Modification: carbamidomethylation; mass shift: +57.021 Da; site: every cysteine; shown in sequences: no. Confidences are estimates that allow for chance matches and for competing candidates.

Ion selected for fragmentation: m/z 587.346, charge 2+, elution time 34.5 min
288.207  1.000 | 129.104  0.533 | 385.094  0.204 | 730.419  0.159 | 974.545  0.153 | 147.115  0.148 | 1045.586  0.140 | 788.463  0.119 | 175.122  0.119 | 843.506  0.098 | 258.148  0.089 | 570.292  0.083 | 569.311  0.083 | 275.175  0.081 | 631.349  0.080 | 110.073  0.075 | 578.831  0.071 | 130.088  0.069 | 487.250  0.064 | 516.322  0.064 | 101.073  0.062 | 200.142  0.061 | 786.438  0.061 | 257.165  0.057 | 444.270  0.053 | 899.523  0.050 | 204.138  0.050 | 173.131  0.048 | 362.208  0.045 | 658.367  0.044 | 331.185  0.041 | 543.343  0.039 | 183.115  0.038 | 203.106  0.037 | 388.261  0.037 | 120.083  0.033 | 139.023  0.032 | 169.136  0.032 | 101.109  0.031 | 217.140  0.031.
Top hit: KAMIVDQIQK
Probability: 0.99
Modifications: none
Molecular formula: C51H92N14O15S
Calculated monoisotopic mass: 1172.6587 Da
Matched intensity: 51%
Bonds covered: 9 of 9
Protein match: Glycine--tRNA ligase beta subunit (glyS, A0AAW9K0B3)
Location: 219-228
Organism: Carnobacterium maltaromaticum
Order not shown by the fragments: none
Interpreted peaks:
288.207  1.000 ? | 129.104  0.533 y1-H2O | 385.094  0.204 ? | 730.419  0.159 y6 | 974.545  0.153 y8 | 147.115  0.148 y1 | 1045.586  0.140 y9 | 788.463  0.119 ? | 175.122  0.119 ? | 843.506  0.098 y7 | 258.148  0.089 y2-NH3 | 570.292  0.083 ? | 569.311  0.083 ? | 275.175  0.081 y2 | 631.349  0.080 y5 | 110.073  0.075 ? | 578.831  0.071 p-NH3^2 | 130.088  0.069 y1-NH3 | 487.250  0.064 ? | 516.322  0.064 y4 | 101.073  0.062 imm Q | 200.142  0.061 b2 | 786.438  0.061 ? | 257.165  0.057 y2-H2O | 444.270  0.053 b4 | 899.523  0.050 b8 | 204.138  0.050 ? | 173.131  0.048 ? | 362.208  0.045 ? | 658.367  0.044 b6 | 331.185  0.041 b3 | 543.343  0.039 b5 | 183.115  0.038 b2-NH3 | 203.106  0.037 ? | 388.261  0.037 y3 | 120.083  0.033 ? | 139.023  0.032 ? | 169.136  0.032 ? | 101.109  0.031 a1 | 217.140  0.031 ?.

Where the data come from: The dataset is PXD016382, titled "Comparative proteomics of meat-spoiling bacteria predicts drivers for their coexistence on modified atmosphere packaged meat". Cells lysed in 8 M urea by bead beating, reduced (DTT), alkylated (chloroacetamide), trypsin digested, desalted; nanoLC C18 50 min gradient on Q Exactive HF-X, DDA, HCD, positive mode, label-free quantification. Enzyme: trypsin. Peptides were fragmented with HCD and the spectra were recorded on Q Exactive HF-X.